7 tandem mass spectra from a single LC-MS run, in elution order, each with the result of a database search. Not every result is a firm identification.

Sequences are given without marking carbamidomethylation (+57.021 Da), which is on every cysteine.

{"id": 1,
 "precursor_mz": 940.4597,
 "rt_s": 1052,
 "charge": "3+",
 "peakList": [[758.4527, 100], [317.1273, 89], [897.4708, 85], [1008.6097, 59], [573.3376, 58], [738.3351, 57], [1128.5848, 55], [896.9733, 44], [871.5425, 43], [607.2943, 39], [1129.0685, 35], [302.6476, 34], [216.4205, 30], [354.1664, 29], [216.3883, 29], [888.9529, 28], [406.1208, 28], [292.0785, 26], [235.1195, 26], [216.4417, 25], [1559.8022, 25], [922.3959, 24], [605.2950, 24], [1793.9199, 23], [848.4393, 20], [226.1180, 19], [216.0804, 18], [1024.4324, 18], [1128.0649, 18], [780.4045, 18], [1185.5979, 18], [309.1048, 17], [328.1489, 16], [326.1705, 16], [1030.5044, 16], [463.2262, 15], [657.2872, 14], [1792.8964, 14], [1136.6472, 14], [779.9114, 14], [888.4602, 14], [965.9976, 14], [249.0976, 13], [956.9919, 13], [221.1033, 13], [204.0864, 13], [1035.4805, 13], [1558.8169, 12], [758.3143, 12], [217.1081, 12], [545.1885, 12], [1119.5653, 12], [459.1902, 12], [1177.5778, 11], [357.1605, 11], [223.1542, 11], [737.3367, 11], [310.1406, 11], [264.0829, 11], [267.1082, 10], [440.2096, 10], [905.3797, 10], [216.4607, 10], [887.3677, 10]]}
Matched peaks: y_5+ 573.3376, y_7+ 758.4527, y_8+ 871.5425, y_9+ 1008.6097, y_10+ 1136.6472, y_15+ 1559.8022, y_15++ 780.4045, y_17+ 1793.9199, y_17++ 897.4708, y_18++ 965.9976, y_19++ 1030.5044, y_21++ 1128.5848, y_22++ 1185.5979, b_3+ 317.1273, b_8+ 887.3677, b_9+ 1024.4324, b_17++ 905.3797, y_17-H2O++ 888.4602, y_17-NH3++ 888.9529, y_18-H2O++ 956.9919, y_21-H2O++ 1119.5653, b_5-NH3+ 545.1885, int HP 235.1195, int EH-H2O 249.0976, int CM-CO 264.0829, int EH 267.1082, int CM 292.0785, int PVE 326.1705, int CMN 406.1208
Candidates, best first:
  GVCMNPVEHPHGGGN(deam)HQHIGKPSTIR with an M+2 precursor, probability 0.85
PTMs: deamidation on N15
Monoisotopic mass: 2816.3347 Da
Explained intensity: 55%
Cleavages seen: 12 of 25
Taxon: Echinococcus multilocularis
Neutral mass: 2818.357 Da (M+2 peak)
Stretches of unproven order: G1-C3, P6-V7, P10-H11, G12-H16, G20-K21, P22-R26

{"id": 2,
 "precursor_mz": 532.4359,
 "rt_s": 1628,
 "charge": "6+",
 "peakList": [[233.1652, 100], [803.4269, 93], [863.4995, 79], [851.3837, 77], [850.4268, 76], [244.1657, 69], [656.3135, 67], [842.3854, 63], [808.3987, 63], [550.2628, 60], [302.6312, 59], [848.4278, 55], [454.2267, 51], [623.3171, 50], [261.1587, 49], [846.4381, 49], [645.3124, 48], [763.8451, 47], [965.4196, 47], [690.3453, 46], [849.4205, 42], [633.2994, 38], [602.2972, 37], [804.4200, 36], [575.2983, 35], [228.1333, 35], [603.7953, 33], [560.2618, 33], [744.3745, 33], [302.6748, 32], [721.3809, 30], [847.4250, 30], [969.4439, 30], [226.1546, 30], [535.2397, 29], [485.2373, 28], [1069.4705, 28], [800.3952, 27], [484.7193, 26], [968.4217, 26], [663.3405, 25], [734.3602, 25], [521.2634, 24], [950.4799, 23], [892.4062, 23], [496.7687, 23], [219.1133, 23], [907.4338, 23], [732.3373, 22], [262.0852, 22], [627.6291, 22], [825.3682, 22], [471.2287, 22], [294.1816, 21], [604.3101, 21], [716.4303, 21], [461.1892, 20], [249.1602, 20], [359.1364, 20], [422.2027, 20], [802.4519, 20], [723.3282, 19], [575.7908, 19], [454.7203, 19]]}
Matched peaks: y_5+ 623.3171, y_7+ 808.3987, y_8+ 968.4217, y_8++ 484.7193, y_9+ 1069.4705, y_9++ 535.2397, y_13++ 763.8451, y_22+++ 848.4278, b_6+ 645.3124, b_7+ 744.3745, b_8+ 907.4338, b_8++ 454.2267, b_10++ 575.2983, b_11++ 603.7953, y_6-NH3+ 734.3602, int PNM(ox) 359.1364, int ADHH 461.1892
Candidates, best first:
  ALADHHVYLEGTLLKPNM(ox)VTCGQSCTKK with an M+2 precursor, probability 0.90
PTMs: oxidation on M18
Monoisotopic mass: 3186.5624 Da
Explained intensity: 25%
Cleavages seen: 10 of 27
Neutral mass: 3188.572 Da (M+2 peak)
Stretches of unproven order: A1-H6, L9-E10, T12-K15, P16-V19, G22-Q23, S24-K28

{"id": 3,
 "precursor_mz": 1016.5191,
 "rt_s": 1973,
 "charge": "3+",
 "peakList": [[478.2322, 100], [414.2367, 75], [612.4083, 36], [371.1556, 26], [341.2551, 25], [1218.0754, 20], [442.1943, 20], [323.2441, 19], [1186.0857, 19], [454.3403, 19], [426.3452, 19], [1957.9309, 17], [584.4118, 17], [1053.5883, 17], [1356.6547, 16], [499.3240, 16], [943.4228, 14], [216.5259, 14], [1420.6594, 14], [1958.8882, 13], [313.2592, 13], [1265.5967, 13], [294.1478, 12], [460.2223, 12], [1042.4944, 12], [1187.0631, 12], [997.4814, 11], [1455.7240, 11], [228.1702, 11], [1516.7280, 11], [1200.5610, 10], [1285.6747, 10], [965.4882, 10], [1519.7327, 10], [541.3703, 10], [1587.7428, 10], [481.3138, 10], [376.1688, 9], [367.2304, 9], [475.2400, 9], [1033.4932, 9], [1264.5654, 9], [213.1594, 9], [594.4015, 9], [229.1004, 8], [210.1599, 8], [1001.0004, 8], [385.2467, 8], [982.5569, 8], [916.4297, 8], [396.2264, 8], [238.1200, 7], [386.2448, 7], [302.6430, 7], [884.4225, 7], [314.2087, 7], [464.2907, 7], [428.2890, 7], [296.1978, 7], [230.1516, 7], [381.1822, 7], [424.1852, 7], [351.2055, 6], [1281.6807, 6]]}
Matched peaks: y_2+ 294.1478, y_3+ 381.1822, y_4+ 478.2322, y_7+ 884.4225, y_10+ 1264.5654, y_12+ 1420.6594, y_13+ 1519.7327, y_17++ 997.4814, y_22++ 1218.0754, b_2+ 228.1702, b_3+ 341.2551, b_4+ 454.3403, b_5+ 541.3703, b_6+ 612.4083, b_10+ 982.5569, b_11+ 1053.5883, b_13+ 1281.6807, y_2-CH4SO+ 230.1516, y_4-CH4SO+ 414.2367, y_4-H2O+ 460.2223, y_10-CH4SO+ 1200.5610, y_12-CH4SO+ 1356.6547, y_13-CH4SO+ 1455.7240, b_2-H2O+ 210.1599, b_3-H2O+ 323.2441, b_6-H2O+ 594.4015, a_3+ 313.2592, a_4+ 426.3452, a_6+ 584.4118, int VI 213.1594, int PM 229.1004, int IIS-H2O 296.1978, int IIS 314.2087, int PSAD 371.1556, int PMF 376.1688, int IISA 385.2467, int PSADA 442.1943, int PMFV 475.2400
Candidates, best first:
  KVIISAPSADAPMFVVGVNHEKYDPSM(ox)K with an M+1 precursor, probability 0.99
PTMs: oxidation on M27
Monoisotopic mass: 3045.5304 Da
Explained intensity: 70%
Cleavages seen: 15 of 27
Taxon: Echinococcus multilocularis
Neutral mass: 3046.535 Da (M+1 peak)
Stretches of unproven order: K1-V2, P7-D10, P12-M13, F14-V15, G17-V18, N19-E21, K22-D24, M27-K28

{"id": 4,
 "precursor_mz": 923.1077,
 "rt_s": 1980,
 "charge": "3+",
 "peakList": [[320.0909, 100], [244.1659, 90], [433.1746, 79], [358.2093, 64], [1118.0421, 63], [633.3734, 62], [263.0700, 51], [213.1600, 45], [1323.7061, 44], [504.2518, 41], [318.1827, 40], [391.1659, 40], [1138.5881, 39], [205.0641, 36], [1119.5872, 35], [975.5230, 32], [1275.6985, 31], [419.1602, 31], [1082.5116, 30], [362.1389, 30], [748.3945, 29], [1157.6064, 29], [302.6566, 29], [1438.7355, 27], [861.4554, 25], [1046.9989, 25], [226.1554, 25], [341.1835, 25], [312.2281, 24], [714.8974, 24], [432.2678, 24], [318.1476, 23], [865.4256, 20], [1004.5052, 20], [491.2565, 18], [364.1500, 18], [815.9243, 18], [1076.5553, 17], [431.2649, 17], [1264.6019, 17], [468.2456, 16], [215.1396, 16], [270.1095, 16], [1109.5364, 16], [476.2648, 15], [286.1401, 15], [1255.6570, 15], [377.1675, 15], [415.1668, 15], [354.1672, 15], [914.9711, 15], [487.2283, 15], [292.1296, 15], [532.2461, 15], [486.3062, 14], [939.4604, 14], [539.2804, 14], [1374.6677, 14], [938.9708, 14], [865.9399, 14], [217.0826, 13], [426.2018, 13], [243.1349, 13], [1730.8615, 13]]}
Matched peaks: y_2+ 244.1659, y_3+ 358.2093, y_4+ 486.3062, y_5+ 633.3734, y_6+ 748.3945, y_8+ 975.5230, y_9+ 1138.5881, y_11+ 1323.7061, y_12+ 1438.7355, y_14++ 865.4256, y_15++ 938.9708, y_17++ 1046.9989, y_18++ 1082.5116, y_19++ 1118.0421, b_3+ 318.1476, b_4+ 433.1746, b_5+ 532.2461, y_2-H2O+ 226.1554, y_3-NH3+ 341.1835, y_19-NH3++ 1109.5364, b_4-H2O+ 415.1668, b_5-CH4SO+ 468.2456, b_6-CH4SO+ 539.2804, a_5+ 504.2518, int GM(ox) 205.0641, int SE 217.0826, int M(ox)D 263.0700, int DVA 286.1401, int YQ 292.1296, int GM(ox)D 320.0909, int M(ox)DV 362.1389, int SEF 364.1500, int GM(ox)DV 419.1602
Candidates, best first:
  IGM(ox)DVAASEFYQDGKYNLDFKNPK with an M+1 precursor, probability 0.99
PTMs: oxidation on M3
Monoisotopic mass: 2765.3007 Da
Explained intensity: 63%
Cleavages seen: 16 of 23
Taxon: Echinococcus multilocularis
Neutral mass: 2766.301 Da (M+1 peak)
Stretches of unproven order: I1-M3, S8-E9, Y11-Q12, G14-K15, N17-L18, P23-K24

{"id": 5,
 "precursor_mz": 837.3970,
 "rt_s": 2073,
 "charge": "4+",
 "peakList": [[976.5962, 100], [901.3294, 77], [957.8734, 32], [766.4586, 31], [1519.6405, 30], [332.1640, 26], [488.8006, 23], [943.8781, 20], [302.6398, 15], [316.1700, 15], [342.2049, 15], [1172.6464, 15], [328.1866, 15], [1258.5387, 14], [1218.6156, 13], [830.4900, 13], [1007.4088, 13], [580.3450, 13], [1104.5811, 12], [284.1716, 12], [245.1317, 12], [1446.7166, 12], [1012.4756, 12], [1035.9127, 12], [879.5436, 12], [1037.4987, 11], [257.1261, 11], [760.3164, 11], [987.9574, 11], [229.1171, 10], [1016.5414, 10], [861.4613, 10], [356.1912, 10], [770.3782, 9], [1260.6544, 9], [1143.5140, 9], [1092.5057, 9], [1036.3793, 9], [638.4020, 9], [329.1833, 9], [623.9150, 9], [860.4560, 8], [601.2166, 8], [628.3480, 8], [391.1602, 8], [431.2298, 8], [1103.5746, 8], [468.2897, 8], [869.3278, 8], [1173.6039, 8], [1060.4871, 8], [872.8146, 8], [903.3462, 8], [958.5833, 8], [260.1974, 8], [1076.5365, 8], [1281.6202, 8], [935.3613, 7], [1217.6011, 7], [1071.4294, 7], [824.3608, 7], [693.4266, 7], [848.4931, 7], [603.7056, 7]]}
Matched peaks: y_2+ 284.1716, y_4+ 468.2897, y_6+ 638.4020, y_8+ 766.4586, y_9+ 879.5436, y_10+ 976.5962, y_10++ 488.8006, b_10++ 603.7056, b_15++ 872.8146, b_16++ 901.3294, b_16+++ 601.2166, b_17++ 957.8734, b_18++ 1007.4088, b_19++ 1035.9127, b_20++ 1071.4294, int GAQ 257.1261, int VGAQ 356.1912
Candidates, best first:
  GGSMHM(ox)YCHEFYGGNGIVGAQVPLGAGIALHK with an M+2 precursor, probability 0.40
  GGSM(ox)HMYCHEFYGGNGIVGAQVPLGAGIALHK with an M+2 precursor, probability 0.25
  GGSM(ox)HMYCHEFYGGNGIVGAQ(deam)VPLGAGIALHK with an M+1 precursor, probability 0.25
Taxon: Echinococcus multilocularis
Neutral mass: 3345.559 Da (M+2 peak)

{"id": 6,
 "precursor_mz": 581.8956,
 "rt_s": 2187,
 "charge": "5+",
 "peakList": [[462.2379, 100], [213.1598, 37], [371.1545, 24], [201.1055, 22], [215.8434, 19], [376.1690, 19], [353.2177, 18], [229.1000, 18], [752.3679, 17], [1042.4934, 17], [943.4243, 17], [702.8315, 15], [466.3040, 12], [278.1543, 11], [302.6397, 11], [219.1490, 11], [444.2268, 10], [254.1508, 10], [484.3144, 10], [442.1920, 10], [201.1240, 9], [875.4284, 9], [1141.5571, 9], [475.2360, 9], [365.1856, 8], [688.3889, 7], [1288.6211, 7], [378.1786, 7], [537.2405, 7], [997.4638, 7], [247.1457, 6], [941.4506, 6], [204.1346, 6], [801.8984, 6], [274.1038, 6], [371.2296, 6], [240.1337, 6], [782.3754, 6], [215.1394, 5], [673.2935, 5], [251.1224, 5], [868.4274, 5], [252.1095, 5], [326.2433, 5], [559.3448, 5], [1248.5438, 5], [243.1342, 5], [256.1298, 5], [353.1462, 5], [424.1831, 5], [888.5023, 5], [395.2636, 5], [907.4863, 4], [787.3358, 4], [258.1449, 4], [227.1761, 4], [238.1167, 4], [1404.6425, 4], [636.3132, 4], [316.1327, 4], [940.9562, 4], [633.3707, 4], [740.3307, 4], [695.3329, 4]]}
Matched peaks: y_2+ 278.1543, y_3+ 365.1856, y_4+ 462.2379, y_6+ 740.3307, y_7+ 868.4274, y_8+ 997.4638, y_12+ 1404.6425, y_12++ 702.8315, y_13++ 752.3679, y_14++ 801.8984, y_15++ 875.4284, y_16++ 940.9562, b_2+ 213.1598, b_3+ 326.2433, b_5+ 484.3144, y_4-H2O+ 444.2268, b_4-H2O+ 395.2636, b_5-H2O+ 466.3040, b_10-H2O+ 907.4863, int PM-CO 201.1055, int IS 201.1240, int FV-CO 219.1490, int II 227.1761, int PM 229.1000, int SAP-H2O 238.1167, int EK-H2O 240.1337, int FV 247.1457, int NH 252.1095, int SAP 256.1298, int EK 258.1449, int SAD 274.1038, int PSM 316.1327, int PSAD 371.1545, int PMF 376.1690, int PSADA 442.1920, int PMFV 475.2360, y_16++ 13C 941.4506
Candidates, best first:
  VIISAPSADAPMFVVGVNHEKYDPSMK with an M+3 precursor, probability 0.99
PTMs: none
Monoisotopic mass: 2901.4405 Da
Explained intensity: 68%
Cleavages seen: 14 of 26
Taxon: Echinococcus multilocularis
Neutral mass: 2904.442 Da (M+3 peak)
Stretches of unproven order: V1-I2, S4-A5, P6-P11, G16-H19, Y22-D23, M26-K27

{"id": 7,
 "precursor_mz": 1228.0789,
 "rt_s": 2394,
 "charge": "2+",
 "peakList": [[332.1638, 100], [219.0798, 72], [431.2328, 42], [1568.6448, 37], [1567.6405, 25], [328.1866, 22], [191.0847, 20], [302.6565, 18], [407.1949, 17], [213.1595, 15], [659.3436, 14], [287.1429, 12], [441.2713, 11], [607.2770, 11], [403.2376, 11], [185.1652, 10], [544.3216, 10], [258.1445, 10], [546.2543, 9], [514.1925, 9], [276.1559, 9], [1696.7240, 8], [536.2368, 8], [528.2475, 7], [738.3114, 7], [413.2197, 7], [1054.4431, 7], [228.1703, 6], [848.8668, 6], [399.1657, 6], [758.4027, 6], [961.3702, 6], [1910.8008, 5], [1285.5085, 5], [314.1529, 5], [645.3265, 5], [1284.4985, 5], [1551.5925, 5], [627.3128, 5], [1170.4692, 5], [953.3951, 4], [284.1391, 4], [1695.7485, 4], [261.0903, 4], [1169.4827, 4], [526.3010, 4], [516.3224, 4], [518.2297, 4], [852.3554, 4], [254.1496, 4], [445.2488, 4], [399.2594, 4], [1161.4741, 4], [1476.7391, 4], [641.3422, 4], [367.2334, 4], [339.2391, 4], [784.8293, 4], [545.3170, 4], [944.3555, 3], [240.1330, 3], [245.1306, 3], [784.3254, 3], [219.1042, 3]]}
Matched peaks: y_2+ 276.1559, y_3+ 407.1949, y_4+ 536.2368, y_5+ 607.2770, y_6+ 738.3114, y_7+ 852.3554, y_8+ 953.3951, y_9+ 1054.4431, y_10+ 1169.4827, y_11+ 1284.4985, y_13+ 1567.6405, y_13++ 784.3254, y_14+ 1695.7485, b_2+ 219.0798, b_3+ 332.1638, b_4+ 431.2328, b_5+ 544.3216, b_6+ 659.3436, b_7+ 758.4027, y_2-H2O+ 258.1445, y_4-H2O+ 518.2297, b_3-H2O+ 314.1529, b_4-H2O+ 413.2197, b_5-H2O+ 526.3010, b_6-H2O+ 641.3422, a_2+ 191.0847, a_4+ 403.2376, a_5+ 516.3224, int IV-CO 185.1652, int IV 213.1595, int VK 228.1703, int MI 245.1306, int EM 261.0903, int PW 284.1391, int VLD 328.1866, int PWD 399.1657, int IVLD 441.2713, int PWDD 514.1925, y_13++ 13C 784.8293, y_11+ 13C 1285.5085, y_13+ 13C 1568.6448
Candidates, best first:
  SMIVLDVKPWDDTTNMAEMEK with an M+2 precursor, probability 0.99
PTMs: none
Monoisotopic mass: 2452.1324 Da
Explained intensity: 81%
Cleavages seen: 17 of 20
Taxon: Echinococcus multilocularis
Neutral mass: 2454.143 Da (M+2 peak)
Stretches of unproven order: S1-M2, P9-W10, E20-K21

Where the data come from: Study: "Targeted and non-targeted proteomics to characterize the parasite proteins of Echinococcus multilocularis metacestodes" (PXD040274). Material from Echinococcus multilocularis was analysed. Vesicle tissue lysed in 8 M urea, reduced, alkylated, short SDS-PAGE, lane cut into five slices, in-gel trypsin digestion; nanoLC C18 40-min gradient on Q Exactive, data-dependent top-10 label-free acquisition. Sample details: material: metacestode vesicle tissue; method: nanoLC C18, Q Exactive, data-dependent label-free. The proteins were cleaved with trypsin. Acquired with HCD fragmentation.